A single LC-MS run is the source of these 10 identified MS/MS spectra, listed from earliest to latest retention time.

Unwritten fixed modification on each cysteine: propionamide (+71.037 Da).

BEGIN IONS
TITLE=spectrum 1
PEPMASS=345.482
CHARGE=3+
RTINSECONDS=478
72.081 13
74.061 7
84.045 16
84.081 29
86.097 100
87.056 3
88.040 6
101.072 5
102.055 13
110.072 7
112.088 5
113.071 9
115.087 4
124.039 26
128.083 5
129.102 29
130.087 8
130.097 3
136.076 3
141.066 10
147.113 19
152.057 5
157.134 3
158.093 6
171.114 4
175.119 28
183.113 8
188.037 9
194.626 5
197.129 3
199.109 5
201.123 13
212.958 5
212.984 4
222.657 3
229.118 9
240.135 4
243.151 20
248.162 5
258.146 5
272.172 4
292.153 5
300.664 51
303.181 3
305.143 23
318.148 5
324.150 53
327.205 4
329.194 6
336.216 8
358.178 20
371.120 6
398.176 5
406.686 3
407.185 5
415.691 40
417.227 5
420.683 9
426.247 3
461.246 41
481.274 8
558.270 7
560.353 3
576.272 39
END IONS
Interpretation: GM[Oxidation]DDDRGPR
Est. probability: 99%
Peaks accounted for:
324.150  parent-CH4SO+++
300.664  y5++
415.691  y7++
175.119  y1+
243.151  y4++
358.178  y6++
141.066  b2-CH4SO+
158.093  y1-NH3+
88.040  D immonium
371.120  b4-CH4SO+
329.194  y3+
112.088  R-NH3 immonium
292.153  y5-NH3++
272.172  y2+
406.686  y7-H2O++

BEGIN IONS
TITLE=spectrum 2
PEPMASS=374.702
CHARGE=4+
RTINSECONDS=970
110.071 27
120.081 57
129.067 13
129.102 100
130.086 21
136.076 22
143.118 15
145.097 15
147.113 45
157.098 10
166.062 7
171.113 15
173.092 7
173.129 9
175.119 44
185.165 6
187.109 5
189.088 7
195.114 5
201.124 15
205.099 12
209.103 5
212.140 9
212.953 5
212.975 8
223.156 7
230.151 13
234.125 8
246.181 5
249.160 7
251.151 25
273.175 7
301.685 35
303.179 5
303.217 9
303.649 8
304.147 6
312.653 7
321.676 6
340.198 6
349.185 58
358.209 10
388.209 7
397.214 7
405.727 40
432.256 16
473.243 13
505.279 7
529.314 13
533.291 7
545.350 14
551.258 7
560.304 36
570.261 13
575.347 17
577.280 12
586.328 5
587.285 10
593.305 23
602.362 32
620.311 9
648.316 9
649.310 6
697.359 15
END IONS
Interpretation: KTQNDVLHAENVK
Est. probability: 99%
Peaks accounted for:
129.102  y1-H2O+
349.185  y6++
147.113  y1+
405.727  y7++
560.304  y5+
110.071  H immonium
130.086  y1-NH3+
697.359  y6+
230.151  b2+
358.209  b3+
587.285  b5+
212.140  b2-H2O+
397.214  y7-NH3++
340.198  b3-H2O+
246.181  y2+

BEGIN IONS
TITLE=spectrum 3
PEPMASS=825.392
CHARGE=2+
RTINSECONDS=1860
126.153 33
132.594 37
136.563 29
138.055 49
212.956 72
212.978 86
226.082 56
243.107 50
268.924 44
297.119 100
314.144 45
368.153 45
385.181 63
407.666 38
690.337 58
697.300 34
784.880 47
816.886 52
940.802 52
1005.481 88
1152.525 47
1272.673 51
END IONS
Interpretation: QNAALM[Oxidation]DSLTQNEAK
Est. probability: 90%
Peaks accounted for:
297.119  b3-NH3+
1005.481  y9+
385.181  b4+
690.337  y6+
226.082  b2-NH3+
243.107  b2+
368.153  b4-NH3+
314.144  b3+

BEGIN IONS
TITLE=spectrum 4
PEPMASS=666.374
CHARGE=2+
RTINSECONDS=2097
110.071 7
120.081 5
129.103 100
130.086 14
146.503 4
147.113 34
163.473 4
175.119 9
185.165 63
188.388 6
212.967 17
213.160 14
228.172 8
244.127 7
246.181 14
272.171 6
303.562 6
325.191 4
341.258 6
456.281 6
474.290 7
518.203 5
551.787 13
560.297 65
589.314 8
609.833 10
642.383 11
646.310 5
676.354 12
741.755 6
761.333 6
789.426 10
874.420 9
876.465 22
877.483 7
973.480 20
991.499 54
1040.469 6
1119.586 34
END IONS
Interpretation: IVKDSLSDDIVK
Est. probability: 99%
Peaks accounted for:
129.103  y1-H2O+
560.297  y10++
185.165  a2+
991.499  y9+
147.113  y1+
1119.586  y10+
876.465  y8+
973.480  b9+
130.086  y1-NH3+
213.160  b2+
246.181  y2+
551.787  y10-NH3++
676.354  y6+
789.426  y7+
609.833  y11++
589.314  y5+
228.172  y2-H2O+
244.127  int. KD
474.290  y4+
341.258  b3+
456.281  b4+

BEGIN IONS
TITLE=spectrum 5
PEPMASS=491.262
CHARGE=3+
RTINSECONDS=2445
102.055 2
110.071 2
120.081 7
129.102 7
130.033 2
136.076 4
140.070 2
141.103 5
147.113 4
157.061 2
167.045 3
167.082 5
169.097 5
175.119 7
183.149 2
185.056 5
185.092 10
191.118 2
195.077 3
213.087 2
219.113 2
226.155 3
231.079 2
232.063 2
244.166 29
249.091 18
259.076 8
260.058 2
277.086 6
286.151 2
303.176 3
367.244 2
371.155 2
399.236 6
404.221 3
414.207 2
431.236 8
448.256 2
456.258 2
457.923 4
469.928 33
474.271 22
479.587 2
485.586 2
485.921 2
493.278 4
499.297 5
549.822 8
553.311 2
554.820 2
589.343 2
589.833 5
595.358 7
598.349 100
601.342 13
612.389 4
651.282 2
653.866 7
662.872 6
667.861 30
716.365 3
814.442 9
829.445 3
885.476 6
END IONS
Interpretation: M[Oxidation]EPLRLDGLQQR
Est. probability: 99%
Peaks accounted for:
598.349  y10++
469.928  parent-CH4SO+++
249.091  a2+
601.342  y5+
431.236  y3+
259.076  b2-H2O+
549.822  y9++
175.119  y1+
595.358  int. PLRLD
653.866  y11-H2O++
399.236  y10+++
277.086  b2+
662.872  y11++
589.833  y10-NH3++
493.278  y8++
303.176  y2+
829.445  y7+
716.365  y6+
213.087  b2-CH4SO+
102.055  E immonium
589.343  y10-H2O++
414.207  y3-NH3+
485.921  parent-NH3+++ iso1
367.244  int. PLR
485.586  parent-NH3+++
286.151  y2-NH3+

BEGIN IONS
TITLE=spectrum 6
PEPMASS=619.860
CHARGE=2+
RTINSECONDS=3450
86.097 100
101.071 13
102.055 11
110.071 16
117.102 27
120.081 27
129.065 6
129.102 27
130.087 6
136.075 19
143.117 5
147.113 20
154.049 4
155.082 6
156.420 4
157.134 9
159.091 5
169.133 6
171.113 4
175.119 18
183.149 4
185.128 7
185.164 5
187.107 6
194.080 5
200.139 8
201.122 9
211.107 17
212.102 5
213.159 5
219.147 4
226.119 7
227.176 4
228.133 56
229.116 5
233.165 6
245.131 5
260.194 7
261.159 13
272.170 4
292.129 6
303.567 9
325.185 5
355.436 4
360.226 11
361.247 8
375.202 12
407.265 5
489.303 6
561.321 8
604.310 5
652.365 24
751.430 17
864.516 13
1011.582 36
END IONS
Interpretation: VQFLVYQTLK
Est. probability: 99%
Peaks accounted for:
86.097  L/I immonium
228.133  b2+
1011.582  y8+
120.081  F immonium
129.102  y1-H2O+
652.365  y5+
147.113  y1+
136.075  Y immonium
751.430  y6+
211.107  b2-NH3+
261.159  int. FL
101.071  Q immonium
864.516  y7+
375.202  b3+
360.226  int. FLV
200.139  a2+
561.321  y9-H2O++
361.247  y3+
260.194  y2+
292.129  int. YQ
130.087  y1-NH3+
489.303  y4+
233.165  int. FL-CO
185.164  int. LV-CO
213.159  int. LV

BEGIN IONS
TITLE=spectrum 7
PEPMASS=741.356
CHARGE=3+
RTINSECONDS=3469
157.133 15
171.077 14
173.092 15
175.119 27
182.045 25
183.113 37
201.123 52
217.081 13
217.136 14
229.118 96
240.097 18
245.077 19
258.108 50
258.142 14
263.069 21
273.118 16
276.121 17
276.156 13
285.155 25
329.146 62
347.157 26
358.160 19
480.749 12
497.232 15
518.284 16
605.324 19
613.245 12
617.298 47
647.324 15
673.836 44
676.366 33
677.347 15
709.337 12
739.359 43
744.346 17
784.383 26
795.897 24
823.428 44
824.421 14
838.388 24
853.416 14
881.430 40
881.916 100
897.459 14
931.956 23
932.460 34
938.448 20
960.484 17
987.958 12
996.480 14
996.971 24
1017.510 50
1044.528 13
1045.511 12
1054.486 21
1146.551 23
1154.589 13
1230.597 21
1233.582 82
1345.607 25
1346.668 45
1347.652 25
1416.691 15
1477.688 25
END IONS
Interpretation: SSTAISSTAADGEFLHELEEK
Est. probability: 99%
Peaks accounted for:
881.916  y16++
329.146  b4-H2O+
258.108  b3-H2O+
347.157  b4+
784.383  y6+
1345.607  y11+
838.388  y15++
1230.597  y10+
938.448  y17++
276.121  b3+
744.346  y13++
518.284  y4+
1416.691  y12+
647.324  y5+
897.459  y7+
258.142  y2-H2O+
276.156  y2+
1044.528  y8+

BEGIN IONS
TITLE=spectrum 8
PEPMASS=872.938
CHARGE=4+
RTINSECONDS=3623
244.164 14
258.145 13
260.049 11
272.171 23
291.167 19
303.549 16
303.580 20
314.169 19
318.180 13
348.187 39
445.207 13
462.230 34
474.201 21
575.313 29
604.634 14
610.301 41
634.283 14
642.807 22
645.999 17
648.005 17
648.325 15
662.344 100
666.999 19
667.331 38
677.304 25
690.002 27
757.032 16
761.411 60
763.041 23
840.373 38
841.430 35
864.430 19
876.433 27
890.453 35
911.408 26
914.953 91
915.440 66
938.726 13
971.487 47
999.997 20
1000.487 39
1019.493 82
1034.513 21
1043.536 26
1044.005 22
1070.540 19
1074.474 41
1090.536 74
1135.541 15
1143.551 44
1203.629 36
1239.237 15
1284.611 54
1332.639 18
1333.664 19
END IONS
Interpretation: TIGTKPVAHVDQFTADM[Oxidation]LGSAELAEEVSLNGSGK
Est. probability: 90%
Peaks accounted for:
662.344  y7+
914.953  b17++
1019.493  y10+
1090.536  y11+
761.411  y8+
971.487  b18++
1143.551  b22++
610.301  b17+++
348.187  y4+
667.331  b19+++ iso1
1203.629  y12+
890.453  y9+
841.430  b16++
462.230  y5+
575.313  y6+
1034.513  b20-H2O++
999.997  b19++
666.999  b19+++
291.167  y3+
314.169  int. AEL
244.164  a3+
445.207  y5-NH3+
258.145  int. LGS

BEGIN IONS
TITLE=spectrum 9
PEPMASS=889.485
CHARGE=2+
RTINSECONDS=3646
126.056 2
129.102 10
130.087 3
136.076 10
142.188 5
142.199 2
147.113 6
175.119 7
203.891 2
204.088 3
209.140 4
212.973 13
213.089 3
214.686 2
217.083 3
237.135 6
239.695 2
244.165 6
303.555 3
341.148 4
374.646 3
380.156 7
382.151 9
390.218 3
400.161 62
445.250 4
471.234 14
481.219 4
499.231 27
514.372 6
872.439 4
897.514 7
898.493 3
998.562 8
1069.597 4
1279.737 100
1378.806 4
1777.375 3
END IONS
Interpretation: FDHVPLATPNGDILIR
Est. probability: 90%
Peaks accounted for:
1279.737  y12+
400.161  b3+
499.231  b4+
471.234  a4+
382.151  b3-H2O+
998.562  y9+
175.119  y1+
897.514  y8+
237.135  int. HV
514.372  y4+
209.140  int. HV-CO
1378.806  y13+
481.219  b4-H2O+
1069.597  y10+

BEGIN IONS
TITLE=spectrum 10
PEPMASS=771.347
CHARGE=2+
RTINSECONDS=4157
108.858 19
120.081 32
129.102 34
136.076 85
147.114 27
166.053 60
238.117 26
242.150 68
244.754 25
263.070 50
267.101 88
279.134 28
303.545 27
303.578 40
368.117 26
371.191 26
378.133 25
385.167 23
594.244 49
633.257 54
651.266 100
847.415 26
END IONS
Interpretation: AAVEMEFLGPTETM[Oxidation]
Est. probability: 90%
Peaks accounted for:
651.266  y6+
267.101  y2+
242.150  b3+
166.053  y1+
633.257  y6-H2O+
594.244  y5+
120.081  F immonium
847.415  y8-CH4SO+
371.191  b4+
378.133  y3-H2O+

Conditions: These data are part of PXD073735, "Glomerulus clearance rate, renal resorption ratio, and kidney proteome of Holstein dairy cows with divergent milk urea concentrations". The material is from Bos taurus. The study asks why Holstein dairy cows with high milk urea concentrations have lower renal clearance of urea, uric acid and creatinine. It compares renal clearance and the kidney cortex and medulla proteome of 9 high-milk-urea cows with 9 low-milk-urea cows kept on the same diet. Sample conditions: strain: German Holstein; material: kidney cortex and medulla; medium: total mixed ration, 15% crude protein. The proteins were cleaved with trypsin. Acquired on Q Exactive HF.